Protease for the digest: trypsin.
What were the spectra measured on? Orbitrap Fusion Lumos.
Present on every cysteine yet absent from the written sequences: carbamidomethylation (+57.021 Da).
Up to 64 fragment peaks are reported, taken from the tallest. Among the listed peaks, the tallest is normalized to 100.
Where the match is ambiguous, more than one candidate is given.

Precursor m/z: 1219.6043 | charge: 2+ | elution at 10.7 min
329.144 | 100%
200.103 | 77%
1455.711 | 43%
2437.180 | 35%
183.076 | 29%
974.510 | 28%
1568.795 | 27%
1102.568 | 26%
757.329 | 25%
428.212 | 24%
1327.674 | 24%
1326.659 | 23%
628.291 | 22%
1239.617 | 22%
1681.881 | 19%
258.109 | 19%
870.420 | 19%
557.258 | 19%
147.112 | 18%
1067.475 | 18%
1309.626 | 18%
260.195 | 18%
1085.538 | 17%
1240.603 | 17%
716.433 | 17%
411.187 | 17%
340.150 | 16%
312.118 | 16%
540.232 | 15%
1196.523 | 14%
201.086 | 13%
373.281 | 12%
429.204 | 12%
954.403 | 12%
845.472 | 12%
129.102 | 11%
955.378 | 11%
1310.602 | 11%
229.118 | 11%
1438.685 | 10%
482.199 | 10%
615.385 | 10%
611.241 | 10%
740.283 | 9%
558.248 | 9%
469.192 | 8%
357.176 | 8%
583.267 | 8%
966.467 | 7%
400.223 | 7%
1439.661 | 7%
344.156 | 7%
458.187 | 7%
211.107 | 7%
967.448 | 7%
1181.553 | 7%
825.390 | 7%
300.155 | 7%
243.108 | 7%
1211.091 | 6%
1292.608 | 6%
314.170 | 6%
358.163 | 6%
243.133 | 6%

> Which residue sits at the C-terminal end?
It is lysine (K).

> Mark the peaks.
147.112 = y(1) | 260.195 = y(2) | 373.281 = y(3) | 615.385 = y(5) | 716.433 = y(6) | 845.472 = y(7) | 974.510 = y(8) | 1102.568 = y(9) | 1239.617 = y(10) | 1326.659 = y(11) | 1455.711 = y(12) | 1568.795 = y(13) | 1681.881 = y(14) | 200.103 = b(2) | 329.144 = b(3) | 428.212 = b(4) | 557.258 = b(5) | 628.291 = b(6) | 757.329 = b(7) | 870.420 = b(8) | 129.102 = y(1)-H2O | 1085.538 = y(9)-NH3 | 1309.626 = y(11)-NH3 | 1438.685 = y(12)-NH3 | 183.076 = b(2)-NH3 | 312.118 = b(3)-NH3 | 411.187 = b(4)-NH3 | 540.232 = b(5)-NH3 | 966.467 = b(9)-NH3 | 1181.553 = b(11)-H2O | 1211.091 = prec-NH3²⁺ | 201.086 = internal EA | 211.107 = internal EV-H2O | 229.118 = internal EV | 243.108 = internal NQ | 243.133 = internal EL | 258.109 = internal QE | 300.155 = internal VEA | 314.170 = internal AEL | 340.150 = internal EVE-H2O | 344.156 = internal TNQ | 357.176 = internal QEV | 358.163 = internal EVE | 482.199 = internal ESHQ | 1327.674 = y(11) iso1

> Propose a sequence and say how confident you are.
{"AQEVEAELLESHQEETNQLLK": "very strong"}

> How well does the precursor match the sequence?
Calculated m/z 1219.6059 implies an error of -1.3 ppm.

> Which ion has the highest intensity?
It is b(3) at m/z 329.144: the first 3 residues (AQE), charge 1+.

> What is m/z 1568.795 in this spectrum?
The ion at m/z 1568.795 is y(13), corresponding to the last 13 residues (LESHQEETNQLLK), charge 1+.

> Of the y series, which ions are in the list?
y1, y2, y3, y5, y6, y7, y8, y9, y10, y11, y12, y13 and y14.